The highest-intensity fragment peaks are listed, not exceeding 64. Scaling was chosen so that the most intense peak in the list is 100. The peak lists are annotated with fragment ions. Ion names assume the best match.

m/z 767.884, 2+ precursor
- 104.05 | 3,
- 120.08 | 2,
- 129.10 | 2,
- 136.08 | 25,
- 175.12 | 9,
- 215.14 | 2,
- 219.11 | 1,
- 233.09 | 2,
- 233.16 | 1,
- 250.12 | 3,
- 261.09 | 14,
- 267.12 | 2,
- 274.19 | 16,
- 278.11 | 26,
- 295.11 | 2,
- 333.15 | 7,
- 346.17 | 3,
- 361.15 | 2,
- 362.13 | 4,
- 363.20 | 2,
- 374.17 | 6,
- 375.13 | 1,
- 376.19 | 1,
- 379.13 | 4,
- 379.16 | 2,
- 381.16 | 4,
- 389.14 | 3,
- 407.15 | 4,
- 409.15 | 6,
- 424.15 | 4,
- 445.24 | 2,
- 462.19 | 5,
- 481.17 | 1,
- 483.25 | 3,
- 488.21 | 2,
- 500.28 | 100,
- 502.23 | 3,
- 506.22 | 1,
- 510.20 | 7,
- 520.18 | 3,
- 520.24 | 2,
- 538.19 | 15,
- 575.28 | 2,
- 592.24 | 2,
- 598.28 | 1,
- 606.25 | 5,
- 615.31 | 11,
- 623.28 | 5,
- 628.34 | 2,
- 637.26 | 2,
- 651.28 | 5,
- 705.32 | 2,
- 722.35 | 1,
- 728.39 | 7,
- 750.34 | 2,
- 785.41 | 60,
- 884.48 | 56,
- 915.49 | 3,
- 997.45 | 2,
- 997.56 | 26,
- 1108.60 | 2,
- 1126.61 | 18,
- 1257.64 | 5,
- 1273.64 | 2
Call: unidentified
Neutral mass: 1533.753 Da

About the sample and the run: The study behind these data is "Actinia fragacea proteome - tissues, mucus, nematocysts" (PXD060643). The analysed material came from Actinia fragacea. Sample details: extract: SDT buffer protein extract, trypsin digest. enzyme=trypsin. Mass spectrometer used: Q Exactive HF.